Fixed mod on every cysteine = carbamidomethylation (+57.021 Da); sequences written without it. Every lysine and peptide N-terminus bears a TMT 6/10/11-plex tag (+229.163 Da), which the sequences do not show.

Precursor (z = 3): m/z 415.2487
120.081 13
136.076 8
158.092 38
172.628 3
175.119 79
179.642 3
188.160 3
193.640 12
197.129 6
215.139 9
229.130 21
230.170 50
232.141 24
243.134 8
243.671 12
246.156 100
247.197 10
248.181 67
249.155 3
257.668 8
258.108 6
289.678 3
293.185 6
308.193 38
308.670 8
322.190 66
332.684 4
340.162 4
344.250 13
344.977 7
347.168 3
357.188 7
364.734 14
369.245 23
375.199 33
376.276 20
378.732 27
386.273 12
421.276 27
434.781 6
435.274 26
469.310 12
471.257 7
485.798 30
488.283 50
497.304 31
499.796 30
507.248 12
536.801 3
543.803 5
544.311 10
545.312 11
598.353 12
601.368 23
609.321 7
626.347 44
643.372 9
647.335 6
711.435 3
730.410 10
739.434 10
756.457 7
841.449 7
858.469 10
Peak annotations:
mz,ion
175.119,y1
246.156,y2
375.199,y3
488.283,y4
601.368,y5
730.410,y6
858.469,y7
386.273,b1
193.640,b1²⁺
257.668,b2²⁺
643.372,b3
322.190,b3²⁺
756.457,b4
378.732,b4²⁺
435.274,b5²⁺
499.796,b6²⁺
158.092,y1-NH3
229.130,y2-NH3
357.188,y3-H2O
471.257,y4-NH3
841.449,y7-NH3
497.304,b2-NH3
249.155,b2-NH3²⁺
626.347,b3-NH3
739.434,b4-NH3
215.139,int(EL-CO)
243.134,int(EL)
258.108,int(QE)
230.170,intact tag
Potential peptides: {"RQELLEAR": 0.99}
PTMs: only the fixed ones
Bonds covered: 7 of 7
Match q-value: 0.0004

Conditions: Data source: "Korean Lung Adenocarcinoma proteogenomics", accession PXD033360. Sample organism: Homo sapiens. The sample: material: lung tissue; clinical group: never-smoker lung adenocarcinoma without EGFR or ALK alteration; extract: tryptic peptides, high-pH reversed-phase fraction, global proteome; fraction: 2. The enzyme used for digestion was trypsin. MS instrument: Q Exactive | fragmentation: HCD.